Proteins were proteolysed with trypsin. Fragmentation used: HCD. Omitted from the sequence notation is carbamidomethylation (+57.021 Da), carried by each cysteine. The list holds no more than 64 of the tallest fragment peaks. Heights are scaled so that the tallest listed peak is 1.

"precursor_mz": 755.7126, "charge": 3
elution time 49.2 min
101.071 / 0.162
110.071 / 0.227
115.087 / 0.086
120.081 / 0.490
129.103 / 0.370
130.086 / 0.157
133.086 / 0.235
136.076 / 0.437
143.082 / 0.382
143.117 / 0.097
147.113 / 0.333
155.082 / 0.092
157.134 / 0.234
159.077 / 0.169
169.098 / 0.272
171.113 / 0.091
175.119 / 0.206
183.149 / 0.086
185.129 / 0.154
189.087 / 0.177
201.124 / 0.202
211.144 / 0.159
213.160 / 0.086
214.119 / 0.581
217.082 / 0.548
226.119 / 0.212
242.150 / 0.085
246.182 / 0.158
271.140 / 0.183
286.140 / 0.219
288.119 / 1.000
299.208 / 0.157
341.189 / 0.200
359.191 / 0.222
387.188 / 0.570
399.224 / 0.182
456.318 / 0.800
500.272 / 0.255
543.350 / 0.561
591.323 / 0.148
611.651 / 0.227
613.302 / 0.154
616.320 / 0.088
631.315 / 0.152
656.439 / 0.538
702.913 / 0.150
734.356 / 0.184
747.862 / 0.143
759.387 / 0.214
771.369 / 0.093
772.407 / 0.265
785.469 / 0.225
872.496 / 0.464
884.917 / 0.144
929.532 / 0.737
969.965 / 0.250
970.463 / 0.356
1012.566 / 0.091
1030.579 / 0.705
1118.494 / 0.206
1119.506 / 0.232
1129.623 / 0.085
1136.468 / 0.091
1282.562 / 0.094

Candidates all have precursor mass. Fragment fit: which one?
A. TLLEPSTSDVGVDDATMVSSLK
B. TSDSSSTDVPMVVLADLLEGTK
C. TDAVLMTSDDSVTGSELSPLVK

Candidate C. Matching the b and y ions to the spectrum gives 1 for A, 2 for B and 14 for C.

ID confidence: high, 99%
Annotated peaks:
147.11: y1
246.18: y2
456.32: y4
543.35: y5
656.44: y6
785.47: y7
929.53: y9
1030.58: y10
217.08: b2
288.12: b3
387.19: b4
500.27: b5
631.32: b6
1136.47: b11
129.10: y1-H2O
130.09: y1-NH3
1012.57: y10-H2O
613.30: b6-H2O
189.09: a2
359.19: a4
143.12: AV-CO internal
159.08: TG internal
171.11: AV internal
183.15: PL-CO internal
201.12: VT internal
211.14: PL internal
213.16: VL internal
286.14: DAV internal
399.22: DAVL internal